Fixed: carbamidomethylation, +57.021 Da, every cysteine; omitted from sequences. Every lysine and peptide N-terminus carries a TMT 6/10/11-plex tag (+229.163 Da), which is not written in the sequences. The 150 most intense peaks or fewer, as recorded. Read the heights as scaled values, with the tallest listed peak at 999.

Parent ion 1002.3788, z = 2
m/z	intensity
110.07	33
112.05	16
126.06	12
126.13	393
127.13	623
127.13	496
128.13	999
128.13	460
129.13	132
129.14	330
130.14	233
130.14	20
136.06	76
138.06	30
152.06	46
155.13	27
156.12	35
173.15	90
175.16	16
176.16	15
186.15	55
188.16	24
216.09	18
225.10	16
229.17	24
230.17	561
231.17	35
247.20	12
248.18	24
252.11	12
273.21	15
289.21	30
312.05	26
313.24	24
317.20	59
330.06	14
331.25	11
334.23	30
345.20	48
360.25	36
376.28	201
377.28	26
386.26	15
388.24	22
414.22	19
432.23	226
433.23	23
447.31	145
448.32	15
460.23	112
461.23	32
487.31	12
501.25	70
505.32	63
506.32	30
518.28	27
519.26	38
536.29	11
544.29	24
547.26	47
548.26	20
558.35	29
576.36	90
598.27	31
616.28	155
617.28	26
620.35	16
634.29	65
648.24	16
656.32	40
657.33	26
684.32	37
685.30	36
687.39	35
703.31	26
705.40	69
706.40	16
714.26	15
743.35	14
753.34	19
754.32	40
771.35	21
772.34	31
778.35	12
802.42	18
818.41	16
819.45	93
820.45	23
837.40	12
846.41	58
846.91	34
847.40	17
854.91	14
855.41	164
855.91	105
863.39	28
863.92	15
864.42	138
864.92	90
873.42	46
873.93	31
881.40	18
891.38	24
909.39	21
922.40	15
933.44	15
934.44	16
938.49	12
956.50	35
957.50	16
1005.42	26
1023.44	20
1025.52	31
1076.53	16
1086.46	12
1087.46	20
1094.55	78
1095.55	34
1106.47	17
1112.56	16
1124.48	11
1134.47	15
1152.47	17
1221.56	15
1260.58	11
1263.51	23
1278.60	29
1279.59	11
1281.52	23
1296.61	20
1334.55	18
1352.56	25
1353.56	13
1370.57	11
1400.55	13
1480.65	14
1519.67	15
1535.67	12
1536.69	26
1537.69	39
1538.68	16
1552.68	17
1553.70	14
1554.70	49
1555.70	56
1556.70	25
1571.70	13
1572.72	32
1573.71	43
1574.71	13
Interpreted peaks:
- 110.07: imm(H)
- 126.13: reporter
- 127.13: reporter
- 127.13: reporter
- 128.13: reporter
- 128.13: reporter
- 129.13: reporter
- 129.14: reporter
- 130.14: reporter
- 130.14: reporter
- 230.17: cleaved tag
- 231.17: cleaved tag iso1
- 289.21: a1
- 317.20: b1
- 376.28: y1
- 377.28: y1 iso1
- 414.22: b2-H2O
- 432.23: b2
- 433.23: b2 iso1
- 447.31: y2
- 448.32: y2 iso1
- 501.25: b3-H3PO4
- 558.35: y3-H2O
- 576.36: y3
- 616.28: b4-H3PO4
- 617.28: b4-H3PO4 iso1
- 687.39: y4-H2O
- 705.40: y4
- 706.40: y4 iso1
- 714.26: b4
- 802.42: y5-NH3
- 819.45: y5
- 820.45: y5 iso1
- 938.49: y6-H2O
- 956.50: y6
- 957.50: y6 iso1
- 1025.52: y7-H3PO4
- 1106.47: y7-NH3
Putative peptide: SDS(ph)DS(ph)S(ph)HNEEAK
Assignment confidence: confident, 99%
Molecular formula: C65[13C]8H119N18[15N]2O39P3 | Backbone bonds with an ion: 9 of 11 | Precursor neutral mass: 2002.743 Da

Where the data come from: This one is from Mus musculus. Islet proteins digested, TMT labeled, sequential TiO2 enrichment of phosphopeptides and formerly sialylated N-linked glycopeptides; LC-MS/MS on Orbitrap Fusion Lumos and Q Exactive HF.